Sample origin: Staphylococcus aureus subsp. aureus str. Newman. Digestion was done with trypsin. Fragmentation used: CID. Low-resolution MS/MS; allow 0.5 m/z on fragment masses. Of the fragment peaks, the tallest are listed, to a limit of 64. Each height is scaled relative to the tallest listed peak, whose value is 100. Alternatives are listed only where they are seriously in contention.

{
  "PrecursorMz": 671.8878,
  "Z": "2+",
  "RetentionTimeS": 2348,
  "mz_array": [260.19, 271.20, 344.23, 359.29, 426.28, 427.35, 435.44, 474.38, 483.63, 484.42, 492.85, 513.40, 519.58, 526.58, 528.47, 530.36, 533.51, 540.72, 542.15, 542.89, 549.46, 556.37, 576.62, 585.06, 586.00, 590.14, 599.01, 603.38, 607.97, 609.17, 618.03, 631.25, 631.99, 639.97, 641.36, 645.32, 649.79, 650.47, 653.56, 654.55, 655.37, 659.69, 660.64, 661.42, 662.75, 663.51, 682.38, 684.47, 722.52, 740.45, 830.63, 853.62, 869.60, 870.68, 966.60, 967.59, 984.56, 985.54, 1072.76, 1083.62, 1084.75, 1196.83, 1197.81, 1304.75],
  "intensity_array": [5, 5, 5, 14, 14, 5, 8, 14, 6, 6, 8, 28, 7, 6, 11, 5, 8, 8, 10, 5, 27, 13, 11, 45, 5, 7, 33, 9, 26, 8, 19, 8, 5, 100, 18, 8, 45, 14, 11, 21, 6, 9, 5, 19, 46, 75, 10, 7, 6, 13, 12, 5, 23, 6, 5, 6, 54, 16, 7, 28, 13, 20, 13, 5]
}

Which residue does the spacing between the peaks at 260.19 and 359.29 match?
The separation is 99.10, consistent with valine (V) at residue mass 99.07.

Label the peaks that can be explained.
m/z 260.19: y2
m/z 271.20: b2
m/z 359.29: y3
m/z 474.38: y4
m/z 492.85: b8 2+
m/z 513.40: b4
m/z 599.01: b10 2+
m/z 603.38: y5
m/z 641.36: b5
m/z 662.75: p-H2O 2+
m/z 684.47: y6-H2O
m/z 722.52: b6-H2O
m/z 740.45: b6
m/z 830.63: y7
m/z 869.60: b7
m/z 870.68: b7 iso1
m/z 966.60: b8-H2O
m/z 967.59: b8-NH3
m/z 984.56: b8
m/z 985.54: b8 iso1
m/z 1072.76: y9
m/z 1083.62: b9
m/z 1084.75: b9 iso1
m/z 1196.83: b10
m/z 1197.81: b10 iso1

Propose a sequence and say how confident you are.
- NRIEKVEDVLK | 0.99

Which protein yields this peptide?
Polyribonucleotide nucleotidyltransferase (pnp, A6QGH3), residues 661 to 671.

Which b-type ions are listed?
b2, b4, b5, b6, b7, b8, b9 and b10.

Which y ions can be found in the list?
y2, y3, y4, y5, y7 and y9.

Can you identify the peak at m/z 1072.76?
m/z 1072.76, ion y9, the last 9 residues (IEKVEDVLK), charge 1+.